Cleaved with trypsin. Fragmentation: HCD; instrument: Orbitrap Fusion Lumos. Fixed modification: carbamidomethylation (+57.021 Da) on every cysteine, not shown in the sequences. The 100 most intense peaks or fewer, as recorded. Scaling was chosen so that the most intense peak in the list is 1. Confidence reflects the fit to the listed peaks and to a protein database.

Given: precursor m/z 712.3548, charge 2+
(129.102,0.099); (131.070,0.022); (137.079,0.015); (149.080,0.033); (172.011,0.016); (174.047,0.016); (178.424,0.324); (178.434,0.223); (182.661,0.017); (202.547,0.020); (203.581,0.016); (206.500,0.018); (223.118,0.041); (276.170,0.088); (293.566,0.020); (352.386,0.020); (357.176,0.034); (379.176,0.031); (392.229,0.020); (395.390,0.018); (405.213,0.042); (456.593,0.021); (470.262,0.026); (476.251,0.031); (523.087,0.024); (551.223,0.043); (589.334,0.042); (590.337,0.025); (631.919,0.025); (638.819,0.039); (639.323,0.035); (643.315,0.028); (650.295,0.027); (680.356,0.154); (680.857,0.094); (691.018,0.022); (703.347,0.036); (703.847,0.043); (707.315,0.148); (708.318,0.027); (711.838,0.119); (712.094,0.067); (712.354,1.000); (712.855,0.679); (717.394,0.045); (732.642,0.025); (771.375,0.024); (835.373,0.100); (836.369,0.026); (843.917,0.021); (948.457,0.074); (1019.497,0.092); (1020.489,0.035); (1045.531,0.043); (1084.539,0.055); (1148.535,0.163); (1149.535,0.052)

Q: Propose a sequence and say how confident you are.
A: FKEALQGVGDM(ox)GR (confident)

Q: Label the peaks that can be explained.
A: precursor++ (712.354); precursor++ isotope (712.855); y11 (1148.535); precursor-CH4SO++ (680.356); y7 (707.315); y8 (835.373); precursor-CH4SO++ isotope (680.857); y10 (1019.497); b2 (276.170); y9 (948.457); y11-CH4SO (1084.539); y11 isotope (1149.535); b6 (717.394); y5 (551.223); precursor-NH3++ (703.847); b10 (1045.531); b5 (589.334); b3 (405.213); y12++ (638.819); precursor-H2O++ (703.347); y12++ isotope (639.323); y3 (379.176); b4 (476.251); y7-CH4SO (643.315); y7 isotope (708.318); y6 (650.295); y8 isotope (836.369); b5 isotope (590.337); y8-CH4SO (771.375)